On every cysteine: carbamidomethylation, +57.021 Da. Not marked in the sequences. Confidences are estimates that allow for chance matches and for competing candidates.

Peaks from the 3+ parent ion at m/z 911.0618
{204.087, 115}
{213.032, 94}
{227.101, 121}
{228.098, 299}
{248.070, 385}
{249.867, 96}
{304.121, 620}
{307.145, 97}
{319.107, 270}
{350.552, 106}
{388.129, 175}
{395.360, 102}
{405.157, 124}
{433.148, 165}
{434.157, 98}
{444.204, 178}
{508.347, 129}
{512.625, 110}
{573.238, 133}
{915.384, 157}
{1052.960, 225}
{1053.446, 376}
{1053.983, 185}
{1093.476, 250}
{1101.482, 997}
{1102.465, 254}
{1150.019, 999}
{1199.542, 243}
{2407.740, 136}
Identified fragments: y21 2+ = 1150.019 | y20 2+ = 1101.482 | b2 = 248.070 | b3 = 319.107 | y10 = 1199.542 | y19 2+ = 1052.960 | y3 = 444.204 | b4 = 433.148 | y7 = 915.384 | y4 = 573.238 | a4 = 405.157 | y2 = 307.145
Peptide: SCANPPPQYGGSGCVGLNDQVEHCK
P(correct): 90%
Modifications: only the fixed ones
Formula: C111H171N35O40S3
Calculated monoisotopic mass: 2730.1585 Da
Explained intensity: 55%
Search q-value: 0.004
Observed mass: 2730.164 Da

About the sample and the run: Source organism: Pocillopora acuta. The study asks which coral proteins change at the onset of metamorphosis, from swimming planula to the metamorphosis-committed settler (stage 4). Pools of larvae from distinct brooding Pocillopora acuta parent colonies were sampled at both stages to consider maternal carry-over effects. Recorded for this sample: material: whole larvae (pool of 10); time: stage 4 settler. Digestion of the proteins employed trypsin. Fragment spectra were generated by HCD and measured on Q Exactive HF.